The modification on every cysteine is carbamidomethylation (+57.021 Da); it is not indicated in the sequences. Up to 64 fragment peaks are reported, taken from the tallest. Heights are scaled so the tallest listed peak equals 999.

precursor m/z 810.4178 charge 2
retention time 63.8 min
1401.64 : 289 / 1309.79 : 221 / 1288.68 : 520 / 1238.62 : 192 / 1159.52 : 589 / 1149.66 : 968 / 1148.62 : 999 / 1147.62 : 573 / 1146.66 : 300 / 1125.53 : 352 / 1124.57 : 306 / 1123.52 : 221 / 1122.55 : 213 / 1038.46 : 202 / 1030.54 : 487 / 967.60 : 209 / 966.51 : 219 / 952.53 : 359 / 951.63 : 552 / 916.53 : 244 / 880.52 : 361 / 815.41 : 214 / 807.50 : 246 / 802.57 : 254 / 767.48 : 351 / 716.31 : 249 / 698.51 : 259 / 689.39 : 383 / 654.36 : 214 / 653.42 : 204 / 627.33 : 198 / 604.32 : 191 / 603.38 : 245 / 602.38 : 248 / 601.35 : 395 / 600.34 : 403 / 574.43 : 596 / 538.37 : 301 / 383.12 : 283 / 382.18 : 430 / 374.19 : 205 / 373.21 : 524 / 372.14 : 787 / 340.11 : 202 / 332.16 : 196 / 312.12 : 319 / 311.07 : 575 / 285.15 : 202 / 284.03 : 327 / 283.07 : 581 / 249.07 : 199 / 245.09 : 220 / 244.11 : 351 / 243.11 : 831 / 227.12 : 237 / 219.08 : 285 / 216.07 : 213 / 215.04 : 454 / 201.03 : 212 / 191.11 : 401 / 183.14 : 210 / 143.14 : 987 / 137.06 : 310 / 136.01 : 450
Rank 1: AFLEENNLDYIIR(+10.01) (0.99)
Chemical formula: C67[13C]6H112N14[15N]4O23; Calculated mass: 1618.8230 Da; Error: -1.2 ppm; Cleavages seen: 8 of 12; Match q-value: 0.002; From protein: Serine/threonine-protein phosphatase 5 (PPP5C, P53041); Position in protein: 413-425; Neutral mass: 1618.821 Da; Order taken from the database: A1-F2, Y10-R13
Peak identities: 574.43 y4, 689.39 y5, 802.57 y6, 916.53 y7, 1030.54 y8, 1159.52 y9, 1288.68 y10, 1401.64 y11, 219.08 b2, 332.16 b3, 201.03 b2-H2O, 191.11 a2, 136.01 Y immonium

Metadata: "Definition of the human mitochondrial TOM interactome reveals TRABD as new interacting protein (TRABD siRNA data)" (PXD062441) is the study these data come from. The analysed material came from Homo sapiens. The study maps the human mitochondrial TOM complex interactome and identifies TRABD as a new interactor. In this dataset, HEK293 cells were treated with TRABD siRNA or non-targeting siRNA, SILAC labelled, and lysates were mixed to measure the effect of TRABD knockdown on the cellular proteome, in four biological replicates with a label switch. Sample details: strain: HEK293 Flp-In T-REx; material: whole cell lysate; medium: SILAC DMEM high glucose with 10% dialyzed FBS; time: 72 h after siRNA transfection; silac mix: TRABD siRNA versus non-targeting siRNA. The digest was prepared with trypsin. The mass spectrometer used was Orbitrap Ascend, with HCD as the fragmentation method. Fragment masses are of low resolution, good to about 0.5 m/z.